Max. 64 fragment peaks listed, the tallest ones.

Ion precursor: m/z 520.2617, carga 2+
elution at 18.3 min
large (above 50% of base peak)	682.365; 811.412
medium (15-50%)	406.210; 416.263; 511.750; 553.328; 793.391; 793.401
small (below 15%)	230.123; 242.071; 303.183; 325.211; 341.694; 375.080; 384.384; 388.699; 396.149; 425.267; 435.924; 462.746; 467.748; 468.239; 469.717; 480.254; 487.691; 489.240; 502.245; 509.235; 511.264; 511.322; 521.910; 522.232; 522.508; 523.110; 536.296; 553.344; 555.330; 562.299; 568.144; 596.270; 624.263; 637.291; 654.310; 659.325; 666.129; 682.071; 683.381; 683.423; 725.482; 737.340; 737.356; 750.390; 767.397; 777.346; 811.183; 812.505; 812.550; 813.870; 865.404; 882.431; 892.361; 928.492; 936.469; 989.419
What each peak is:
y(2) +QR 303.183
y(3) +L 416.263
y(4) +H 553.328
y(5) +E 682.365
y(6) +E 811.412
y(6)++ 406.210
y(7)++ +I 462.746
b(5) 624.263
b(6) +L 737.340
b(7) +Q 865.404
y(4)-NH3 536.296
y(6)-H2O 793.391
a(5) 596.270
precursor-H2O++ 511.264
precursor-NH3++ 511.750
int IEEH 509.235
Leading candidate: DIEEHLQR [0.99]
Explained intensity: 50%
Bond coverage: 7 of 7
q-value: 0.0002
Protein: E3 ubiquitin-protein ligase CHIP (STUB1, Q9UNE7)
Location: 256-263
Order not shown by the fragments: none

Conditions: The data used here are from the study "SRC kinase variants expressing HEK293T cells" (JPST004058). The material is from Homo sapiens. Experimental condition: strain: HEK293T; material: cell lysate; extract: TiO2 phosphopeptide enrichment. Proteolysis was carried out with trypsin.